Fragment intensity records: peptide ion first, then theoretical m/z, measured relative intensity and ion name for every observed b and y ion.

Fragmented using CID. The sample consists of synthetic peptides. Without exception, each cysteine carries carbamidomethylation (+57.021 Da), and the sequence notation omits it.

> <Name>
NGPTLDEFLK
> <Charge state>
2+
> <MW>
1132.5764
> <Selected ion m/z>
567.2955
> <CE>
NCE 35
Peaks
m/z 172.072 intensiteit 2 b2
m/z 260.197 intensiteit 3 y2
m/z 269.124 intensiteit 1 b3
m/z 326.171 intensiteit 1 y5++
m/z 370.172 intensiteit 1 b4
m/z 407.265 intensiteit 5 y3
m/z 433.237 intensiteit 2 y7++
m/z 481.763 intensiteit 100 y8++
m/z 483.256 intensiteit 4 b5
m/z 510.274 intensiteit 25 y9++
m/z 536.308 intensiteit 10 y4
m/z 598.283 intensiteit 3 b6
m/z 651.335 intensiteit 55 y5
m/z 727.326 intensiteit 1 b7
m/z 764.419 intensiteit 21 y6
m/z 865.467 intensiteit 7 y7
m/z 874.394 intensiteit 2 b8
m/z 962.519 intensiteit 18 y8
m/z 987.478 intensiteit 4 b9
m/z 1019.541 intensiteit 2 y9

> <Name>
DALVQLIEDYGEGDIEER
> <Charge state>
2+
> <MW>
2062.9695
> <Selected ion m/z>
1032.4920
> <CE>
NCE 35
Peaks
m/z 300.155 intensiteit 3 b3
m/z 304.162 intensiteit 5 y2
m/z 399.224 intensiteit 6 b4
m/z 433.204 intensiteit 20 y3
m/z 527.282 intensiteit 5 b5
m/z 534.236 intensiteit 1 y9++
m/z 546.288 intensiteit 18 y4
m/z 591.749 intensiteit 1 y10++
m/z 640.366 intensiteit 24 b6
m/z 656.270 intensiteit 1 y11++
m/z 661.315 intensiteit 13 y5
m/z 712.812 intensiteit 1 y12++
m/z 718.337 intensiteit 59 y6
m/z 753.451 intensiteit 33 b7
m/z 769.354 intensiteit 3 y13++
m/z 833.384 intensiteit 10 y14++
m/z 847.379 intensiteit 27 y7
m/z 882.493 intensiteit 26 b8
m/z 882.918 intensiteit 26 y15++
m/z 904.401 intensiteit 100 y8
m/z 939.460 intensiteit 4 y16++
m/z 997.520 intensiteit 20 b9
m/z 1067.464 intensiteit 34 y9
m/z 1160.583 intensiteit 47 b10
m/z 1182.491 intensiteit 47 y10
m/z 1217.605 intensiteit 15 b11
m/z 1311.534 intensiteit 69 y11
m/z 1346.647 intensiteit 24 b12
m/z 1403.669 intensiteit 5 b13
m/z 1424.618 intensiteit 29 y12
m/z 1518.696 intensiteit 8 b14
m/z 1537.702 intensiteit 16 y13
m/z 1631.780 intensiteit 17 b15
m/z 1665.760 intensiteit 10 y14
m/z 1760.823 intensiteit 6 b16
m/z 1764.829 intensiteit 1 y15
m/z 1889.865 intensiteit 3 b17

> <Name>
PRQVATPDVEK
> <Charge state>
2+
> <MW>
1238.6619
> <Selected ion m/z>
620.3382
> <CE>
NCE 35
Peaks
m/z 254.161 intensiteit 7 b2
m/z 276.155 intensiteit 11 y2
m/z 276.666 intensiteit 1 b5++
m/z 327.190 intensiteit 1 b6++
m/z 375.224 intensiteit 41 y3
m/z 380.198 intensiteit 1 y7++
m/z 382.220 intensiteit 4 b3
m/z 429.732 intensiteit 1 y8++
m/z 433.230 intensiteit 20 b8++
m/z 481.288 intensiteit 10 b4
m/z 482.764 intensiteit 8 b9++
m/z 490.251 intensiteit 9 y4
m/z 547.285 intensiteit 11 b10++
m/z 552.325 intensiteit 23 b5
m/z 571.812 intensiteit 3 y10++
m/z 587.304 intensiteit 48 y5
m/z 653.373 intensiteit 46 b6
m/z 688.351 intensiteit 11 y6
m/z 750.426 intensiteit 1 b7
m/z 759.388 intensiteit 9 y7
m/z 858.457 intensiteit 4 y8
m/z 865.453 intensiteit 100 b8
m/z 964.521 intensiteit 47 b9
m/z 986.515 intensiteit 8 y9
m/z 1093.564 intensiteit 54 b10
m/z 1142.616 intensiteit 1 y10

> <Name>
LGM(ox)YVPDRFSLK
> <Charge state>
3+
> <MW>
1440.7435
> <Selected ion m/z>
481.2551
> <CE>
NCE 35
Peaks
m/z 147.113 intensiteit 1 y1
m/z 171.113 intensiteit 4 b2
m/z 174.118 intensiteit 1 y3++
m/z 260.197 intensiteit 1 y2
m/z 318.148 intensiteit 3 b3
m/z 325.703 intensiteit 3 y5++
m/z 347.229 intensiteit 1 y3
m/z 383.216 intensiteit 1 y6++
m/z 431.743 intensiteit 24 y7++
m/z 474.734 intensiteit 1 b8++
m/z 481.212 intensiteit 1 b4
m/z 481.277 intensiteit 1 y8++
m/z 494.297 intensiteit 1 y4
m/z 548.268 intensiteit 1 b9++
m/z 562.809 intensiteit 27 y9++
m/z 580.280 intensiteit 3 b5
m/z 591.784 intensiteit 1 b10++
m/z 636.326 intensiteit 63 y10++
m/z 648.326 intensiteit 1 b11++
m/z 650.398 intensiteit 2 y5
m/z 664.837 intensiteit 100 y11++
m/z 765.425 intensiteit 1 y6
m/z 792.360 intensiteit 1 b7
m/z 862.478 intensiteit 4 y7
m/z 948.461 intensiteit 1 b8
m/z 961.547 intensiteit 1 y8
m/z 1095.529 intensiteit 1 b9
m/z 1124.610 intensiteit 1 y9
m/z 1182.561 intensiteit 1 b10

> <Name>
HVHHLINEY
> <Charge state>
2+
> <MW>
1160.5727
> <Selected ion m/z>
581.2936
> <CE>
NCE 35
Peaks
m/z 182.081 intensiteit 1 y1
m/z 237.135 intensiteit 7 b2
m/z 256.130 intensiteit 1 b4++
m/z 311.124 intensiteit 2 y2
m/z 312.672 intensiteit 3 b5++
m/z 369.214 intensiteit 5 b6++
m/z 374.194 intensiteit 2 b3
m/z 394.701 intensiteit 1 y6++
m/z 425.167 intensiteit 9 y3
m/z 426.235 intensiteit 24 b7++
m/z 463.230 intensiteit 1 y7++
m/z 490.757 intensiteit 100 b8++
m/z 511.252 intensiteit 7 b4
m/z 512.764 intensiteit 1 y8++
m/z 538.251 intensiteit 4 y4
m/z 624.336 intensiteit 15 b5
m/z 651.335 intensiteit 2 y5
m/z 737.421 intensiteit 37 b6
m/z 788.394 intensiteit 6 y6
m/z 851.464 intensiteit 9 b7
m/z 925.453 intensiteit 13 y7
m/z 980.506 intensiteit 1 b8
m/z 1024.521 intensiteit 2 y8

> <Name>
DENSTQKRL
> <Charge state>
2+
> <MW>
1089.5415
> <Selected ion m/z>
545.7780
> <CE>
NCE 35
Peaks
m/z 245.077 intensiteit 8 b2
m/z 288.203 intensiteit 13 y2
m/z 323.206 intensiteit 1 y5++
m/z 359.120 intensiteit 7 b3
m/z 416.298 intensiteit 12 y3
m/z 423.743 intensiteit 98 y7++
m/z 446.152 intensiteit 3 b4
m/z 480.231 intensiteit 31 b8++
m/z 488.265 intensiteit 100 y8++
m/z 645.404 intensiteit 20 y5
m/z 675.258 intensiteit 3 b6
m/z 732.436 intensiteit 21 y6
m/z 803.353 intensiteit 3 b7
m/z 846.479 intensiteit 9 y7
m/z 959.454 intensiteit 1 b8